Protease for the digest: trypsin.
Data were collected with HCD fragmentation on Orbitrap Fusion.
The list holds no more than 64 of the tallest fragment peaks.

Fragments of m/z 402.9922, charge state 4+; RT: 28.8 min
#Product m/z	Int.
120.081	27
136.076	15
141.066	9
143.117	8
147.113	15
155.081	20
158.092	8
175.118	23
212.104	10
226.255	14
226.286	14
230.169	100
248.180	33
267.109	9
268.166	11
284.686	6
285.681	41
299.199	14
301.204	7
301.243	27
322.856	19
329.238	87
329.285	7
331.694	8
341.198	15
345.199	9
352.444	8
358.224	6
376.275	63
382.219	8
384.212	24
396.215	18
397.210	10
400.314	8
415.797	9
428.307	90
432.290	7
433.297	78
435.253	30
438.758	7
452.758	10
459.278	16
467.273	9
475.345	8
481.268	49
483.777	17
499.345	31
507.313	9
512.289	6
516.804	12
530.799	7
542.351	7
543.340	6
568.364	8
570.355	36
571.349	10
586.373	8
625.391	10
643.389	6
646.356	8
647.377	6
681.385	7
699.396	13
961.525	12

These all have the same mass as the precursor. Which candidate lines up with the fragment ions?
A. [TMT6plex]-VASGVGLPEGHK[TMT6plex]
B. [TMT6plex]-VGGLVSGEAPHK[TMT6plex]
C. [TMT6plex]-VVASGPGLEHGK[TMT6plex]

(C)
Count of matched b and y ions: 8 for A, 2 for B and 14 for C.

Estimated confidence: 99%
Assigned peaks:
* 155.081 = internal GP
* 212.104 = internal GPG
* 230.169 = tag ion
* 267.109 = internal EH
* 268.166 = internal PGL
* 285.681 = y3++
* 301.243 = a1+
* 322.856 = y7+++
* 329.238 = b1+
* 341.198 = y4-H2O++
* 376.275 = y1+
* 397.210 = internal PGLE
* 400.314 = a2+
* 428.307 = b2+
* 433.297 = y2+
* 435.253 = y6++
* 483.777 = y7++
* 499.345 = b3+
* 512.289 = y8++
* 568.364 = b4-H2O+
* 570.355 = y3+
* 586.373 = b4+
* 625.391 = b5-H2O+
* 643.389 = b5+
* 681.385 = y4-H2O+
* 699.396 = y4+